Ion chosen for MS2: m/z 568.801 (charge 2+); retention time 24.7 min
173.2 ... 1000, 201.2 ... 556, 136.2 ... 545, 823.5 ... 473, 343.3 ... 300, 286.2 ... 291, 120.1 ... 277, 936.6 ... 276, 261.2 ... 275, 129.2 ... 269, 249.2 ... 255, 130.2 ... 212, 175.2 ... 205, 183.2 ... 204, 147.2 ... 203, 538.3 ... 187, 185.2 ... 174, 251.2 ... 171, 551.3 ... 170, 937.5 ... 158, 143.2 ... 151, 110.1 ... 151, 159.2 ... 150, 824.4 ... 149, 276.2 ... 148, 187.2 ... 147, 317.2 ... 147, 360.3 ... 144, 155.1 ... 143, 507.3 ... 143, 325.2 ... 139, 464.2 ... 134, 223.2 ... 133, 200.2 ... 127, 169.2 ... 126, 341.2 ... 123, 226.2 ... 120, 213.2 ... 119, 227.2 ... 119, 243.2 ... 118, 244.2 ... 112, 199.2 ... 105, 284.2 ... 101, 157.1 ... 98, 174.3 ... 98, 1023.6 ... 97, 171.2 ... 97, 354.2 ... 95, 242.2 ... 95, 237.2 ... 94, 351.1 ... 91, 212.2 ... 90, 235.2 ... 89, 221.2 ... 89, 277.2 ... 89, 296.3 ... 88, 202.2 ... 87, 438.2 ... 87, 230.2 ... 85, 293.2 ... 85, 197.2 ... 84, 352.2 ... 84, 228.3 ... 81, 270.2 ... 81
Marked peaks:
147.2	y1 +K
261.2	y2 +N
360.3	y3 +V
507.3	y4 +F
823.5	y7 +SND
936.6	y8 +I
1023.6	y9 +S
201.2	b2 +LS
129.2	y1-H2O
343.3	y3-NH3
183.2	b2-H2O
296.3	b3-H2O
173.2	a2
286.2	a3
120.1	immonium F
824.4	y7 isotope
937.5	y8 isotope
Rank 1: LSISNDFVNK
Certainty: 0.99
Could also be: none close
Calculated mass: 1135.5873 Da; Cleavages seen: 7 of 9; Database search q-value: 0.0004; Protein match: rhomboid protease (LOC412194, A0A7M7L7V7); Measured neutral mass: 1135.587 Da

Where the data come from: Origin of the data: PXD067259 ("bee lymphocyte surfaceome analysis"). The biological source of the sample is Apis mellifera. Sample details: material: hemocytes; extract: cell-surface tryptic shaving peptides. Digestion: trypsin. Run on Orbitrap Exploris 240, fragmented with HCD. Low-resolution MS/MS; allow 0.5 m/z on fragment masses.